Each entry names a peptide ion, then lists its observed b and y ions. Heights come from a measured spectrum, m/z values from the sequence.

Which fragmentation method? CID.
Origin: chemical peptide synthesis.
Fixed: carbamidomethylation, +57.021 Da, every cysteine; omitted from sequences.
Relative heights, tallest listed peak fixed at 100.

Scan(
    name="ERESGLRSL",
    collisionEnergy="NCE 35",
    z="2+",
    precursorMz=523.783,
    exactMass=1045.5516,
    peakList=[
    (219.134,3,"y2"),
    (273.174,1,"y5++"),
    (280.127,1,"b5++"),
    (286.151,5,"b2"),
    (375.235,5,"y3"),
    (381.211,1,"y7++"),
    (414.720,25,"b7++"),
    (415.194,25,"b3"),
    (458.236,28,"b8++"),
    (459.262,100,"y8++"),
    (488.319,2,"y4"),
    (502.226,2,"b4"),
    (545.341,8,"y5"),
    (559.247,1,"b5"),
    (632.373,14,"y6"),
    (672.331,4,"b6"),
    (761.415,14,"y7"),
    (828.432,1,"b7"),
    (915.464,1,"b8"),
    (917.516,4,"y8")
]
)

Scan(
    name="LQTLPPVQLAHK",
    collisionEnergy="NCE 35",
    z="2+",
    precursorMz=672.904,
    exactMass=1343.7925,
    peakList=[
    (242.150,7,"b2"),
    (284.172,1,"y2"),
    (343.198,9,"b3"),
    (348.214,1,"y6++"),
    (355.209,1,"y3"),
    (445.266,7,"y8++"),
    (456.282,8,"b4"),
    (468.293,2,"y4"),
    (552.332,4,"y10++"),
    (553.334,1,"b5"),
    (596.352,2,"y5"),
    (599.851,3,"b11++"),
    (616.362,2,"y11++"),
    (650.387,4,"b6"),
    (695.420,1,"y6"),
    (749.456,1,"b7"),
    (792.473,3,"y7"),
    (877.514,1,"b8"),
    (889.525,100,"y8"),
    (990.598,1,"b9"),
    (1002.609,7,"y9"),
    (1061.635,2,"b10"),
    (1103.657,14,"y10"),
    (1198.694,2,"b11"),
    (1231.716,1,"y11")
]
)

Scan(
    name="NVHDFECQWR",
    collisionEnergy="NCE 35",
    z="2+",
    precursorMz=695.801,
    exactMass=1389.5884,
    peakList=[
    (214.119,1,"b2"),
    (307.140,1,"b5++"),
    (351.178,4,"b3"),
    (361.198,4,"y2"),
    (371.661,1,"b6++"),
    (463.203,1,"y6++"),
    (466.204,5,"b4"),
    (489.257,2,"y3"),
    (520.716,2,"y7++"),
    (589.246,100,"y8++"),
    (613.273,3,"b5"),
    (638.780,20,"y9++"),
    (649.287,12,"y4"),
    (742.315,4,"b6"),
    (778.330,8,"y5"),
    (902.346,2,"b7"),
    (925.398,16,"y6"),
    (1030.405,3,"b8"),
    (1040.425,22,"y7"),
    (1177.484,12,"y8"),
    (1216.484,2,"b9"),
    (1276.553,1,"y9")
]
)

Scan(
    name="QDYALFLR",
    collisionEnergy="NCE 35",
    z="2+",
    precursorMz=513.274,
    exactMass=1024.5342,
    peakList=[
    (175.119,5,"y1"),
    (244.093,6,"b2"),
    (288.203,33,"y2"),
    (391.732,5,"y6++"),
    (407.156,7,"b3"),
    (435.271,100,"y3"),
    (449.245,1,"y7++"),
    (478.193,4,"b4"),
    (548.355,33,"y4"),
    (591.277,3,"b5"),
    (619.393,18,"y5"),
    (738.346,2,"b6"),
    (782.456,18,"y6"),
    (851.430,2,"b7"),
    (897.483,2,"y7")
]
)

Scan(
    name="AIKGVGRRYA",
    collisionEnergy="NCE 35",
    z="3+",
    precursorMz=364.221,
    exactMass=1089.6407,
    peakList=[
    (157.115,13,"b3++"),
    (185.128,3,"b2"),
    (205.113,1,"y3++"),
    (235.160,1,"b5++"),
    (253.118,1,"y2"),
    (263.671,1,"b6++"),
    (283.164,1,"y4++"),
    (311.675,1,"y5++"),
    (313.223,1,"b3"),
    (361.209,1,"y6++"),
    (370.245,1,"b4"),
    (389.720,26,"y7++"),
    (409.219,1,"y3"),
    (419.772,1,"b8++"),
    (453.767,100,"y8++"),
    (469.313,1,"b5"),
    (510.309,6,"y9++"),
    (526.335,1,"b6"),
    (565.320,1,"y4"),
    (622.342,1,"y5"),
    (682.436,1,"b7"),
    (721.410,1,"y6"),
    (778.432,1,"y7")
]
)

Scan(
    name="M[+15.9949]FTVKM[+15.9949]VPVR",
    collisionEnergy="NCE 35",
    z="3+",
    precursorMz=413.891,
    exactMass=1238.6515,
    peakList=[
    (175.119,4,"y1"),
    (186.124,7,"y3++"),
    (235.658,1,"y4++"),
    (274.187,3,"y2"),
    (295.111,16,"b2"),
    (309.176,7,"y5++"),
    (312.165,1,"b5++"),
    (371.240,100,"y3"),
    (373.223,14,"y6++"),
    (385.682,6,"b6++"),
    (396.159,9,"b3"),
    (422.757,13,"y7++"),
    (435.217,21,"b7++"),
    (470.309,11,"y4"),
    (473.281,49,"y8++"),
    (483.743,2,"b8++"),
    (495.227,4,"b4"),
    (533.277,1,"b9++"),
    (546.815,24,"y9++"),
    (617.344,5,"y5"),
    (623.322,8,"b5"),
    (745.439,1,"y6"),
    (770.358,5,"b6"),
    (844.507,1,"y7"),
    (869.426,1,"b7"),
    (966.479,1,"b8")
]
)

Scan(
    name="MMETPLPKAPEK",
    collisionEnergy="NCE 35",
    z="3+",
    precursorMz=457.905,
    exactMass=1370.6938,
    peakList=[
    (138.581,1,"y2++"),
    (147.113,1,"y1"),
    (187.108,13,"y3++"),
    (222.626,1,"y4++"),
    (263.088,11,"b2"),
    (276.155,1,"y2"),
    (286.674,1,"y5++"),
    (335.200,3,"y6++"),
    (373.208,1,"y3"),
    (392.131,2,"b3"),
    (440.269,16,"y8++"),
    (444.245,1,"y4"),
    (490.792,9,"y9++"),
    (493.179,1,"b4"),
    (500.254,1,"b9++"),
    (548.780,1,"b10++"),
    (555.314,67,"y10++"),
    (572.340,1,"y5"),
    (590.231,1,"b5"),
    (613.301,2,"b11++"),
    (620.834,100,"y11++"),
    (669.393,6,"y6"),
    (703.315,1,"b6"),
    (782.477,1,"y7"),
    (800.368,1,"b7"),
    (879.530,2,"y8"),
    (928.463,1,"b8"),
    (980.578,1,"y9"),
    (999.500,1,"b9"),
    (1109.620,1,"y10")
]
)

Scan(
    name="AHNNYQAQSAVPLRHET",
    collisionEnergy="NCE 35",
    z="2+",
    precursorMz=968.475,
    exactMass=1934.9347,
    peakList=[
    (323.146,1,"b3"),
    (386.167,2,"y3"),
    (437.189,2,"b4"),
    (464.207,1,"b8++"),
    (505.275,1,"y9++"),
    (542.268,5,"y4"),
    (543.242,1,"b10++"),
    (569.304,1,"y10++"),
    (600.253,4,"b5"),
    (641.302,1,"b12++"),
    (655.352,1,"y5"),
    (697.844,1,"b13++"),
    (728.311,4,"b6"),
    (750.384,1,"y13++"),
    (752.405,100,"y6"),
    (775.895,1,"b14++"),
    (799.348,6,"b7"),
    (807.405,1,"y14++"),
    (844.424,7,"b15++"),
    (851.473,12,"y7"),
    (864.427,21,"y15++"),
    (908.945,36,"b16++"),
    (922.510,4,"y8"),
    (927.407,9,"b8"),
    (932.956,6,"y16++"),
    (1009.543,11,"y9"),
    (1014.439,3,"b9"),
    (1085.476,9,"b10"),
    (1137.601,4,"y10"),
    (1184.544,72,"b11"),
    (1208.638,9,"y11"),
    (1281.597,1,"b12"),
    (1336.697,6,"y12"),
    (1394.681,3,"b13"),
    (1499.760,3,"y13"),
    (1550.782,5,"b14"),
    (1613.803,4,"y14"),
    (1687.841,1,"b15"),
    (1727.846,3,"y15")
]
)